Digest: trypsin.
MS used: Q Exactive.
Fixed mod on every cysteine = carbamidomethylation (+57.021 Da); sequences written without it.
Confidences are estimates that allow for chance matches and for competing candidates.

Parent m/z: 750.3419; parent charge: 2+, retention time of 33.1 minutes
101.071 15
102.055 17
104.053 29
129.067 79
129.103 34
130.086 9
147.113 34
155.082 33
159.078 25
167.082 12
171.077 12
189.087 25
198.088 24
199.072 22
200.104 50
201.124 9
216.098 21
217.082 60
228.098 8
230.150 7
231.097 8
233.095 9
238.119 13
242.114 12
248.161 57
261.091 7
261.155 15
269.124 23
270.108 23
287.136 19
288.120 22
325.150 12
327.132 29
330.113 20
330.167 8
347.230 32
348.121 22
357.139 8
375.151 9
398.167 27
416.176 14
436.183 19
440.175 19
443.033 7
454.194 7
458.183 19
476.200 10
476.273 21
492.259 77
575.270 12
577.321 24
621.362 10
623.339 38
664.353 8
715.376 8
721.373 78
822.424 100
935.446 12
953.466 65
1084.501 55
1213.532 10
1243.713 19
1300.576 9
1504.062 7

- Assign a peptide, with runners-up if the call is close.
  AGASEMMTGSTEVTK
Probability correct: 99%

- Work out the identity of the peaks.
  y8 (822.424), b2 (129.067), y7 (721.373), y9 (953.466), int SE (217.082), y2 (248.161), y10 (1084.501), b3 (200.104), y1-H2O (129.103), y1 (147.113), y3 (347.230), imm M (104.053), b5-H2O (398.167), int ST (189.087), int AS (159.078), int GAS-H2O (198.088), y5 (577.321), int ASE-H2O (270.108), b4-H2O (269.124), int SEM (348.121), int ASE (288.120), int SE-H2O (199.072), int GAS (216.098), y4 (476.273), int SEM-H2O (330.113), b4 (287.136), imm E (102.055), a2 (101.071), b5 (416.176), y9-H2O (935.446), int ST-H2O (171.077), y1-NH3 (130.086), int MT (233.095), int GSTE (375.151), y12 (1300.576), int VT (201.124), int TEV (330.167), y6 (664.353), int TE (231.097), y2-H2O (230.150), int EM (261.091)